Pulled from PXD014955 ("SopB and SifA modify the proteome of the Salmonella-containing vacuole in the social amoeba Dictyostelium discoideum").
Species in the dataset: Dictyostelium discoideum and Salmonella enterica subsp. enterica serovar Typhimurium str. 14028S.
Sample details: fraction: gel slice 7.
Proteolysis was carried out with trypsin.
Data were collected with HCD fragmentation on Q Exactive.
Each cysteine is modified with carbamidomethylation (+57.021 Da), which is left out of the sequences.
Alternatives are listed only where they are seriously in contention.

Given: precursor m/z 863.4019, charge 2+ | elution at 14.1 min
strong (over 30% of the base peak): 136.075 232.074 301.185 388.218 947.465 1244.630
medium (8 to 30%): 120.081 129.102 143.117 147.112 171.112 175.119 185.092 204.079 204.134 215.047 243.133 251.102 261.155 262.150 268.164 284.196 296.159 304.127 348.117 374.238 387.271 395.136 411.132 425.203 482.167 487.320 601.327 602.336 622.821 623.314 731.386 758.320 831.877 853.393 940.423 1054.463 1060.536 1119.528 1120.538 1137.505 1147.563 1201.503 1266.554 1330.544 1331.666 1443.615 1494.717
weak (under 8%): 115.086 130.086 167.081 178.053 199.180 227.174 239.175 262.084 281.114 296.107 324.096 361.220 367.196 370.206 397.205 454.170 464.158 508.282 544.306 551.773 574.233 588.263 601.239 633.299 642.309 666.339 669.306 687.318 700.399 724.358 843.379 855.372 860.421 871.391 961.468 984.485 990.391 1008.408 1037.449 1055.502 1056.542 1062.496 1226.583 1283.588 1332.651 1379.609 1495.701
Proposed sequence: ACYSPSISEEDLINK (very strong, 99%)
Calculated mass: 1724.7927 Da
Backbone bonds with an ion: 12 of 14
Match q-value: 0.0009
Protein: Large ribosomal subunit protein uL10 (rplp0, P22685)
Residues: 196-210
Measured neutral mass: 1724.789 Da
Peptide ends: one end was not made by the enzyme
Ions assigned: 129.102 y1-H2O; 130.086 y1-NH3; 136.075 immonium Y; 147.112 y1; 204.079 a2; 232.074 b2; 261.155 y2; 374.238 y3; 395.136 b3; 411.132 internal CYS; 454.170 a4; 464.158 b4-H2O; 482.167 b4; 487.320 y4; 622.821 y11(2+); 666.339 y12(2+); 731.386 y6; 860.421 y7; 947.465 y8; 1060.536 y9; 1147.563 y10; 1244.630 y11; 1331.666 y12; 1494.717 y13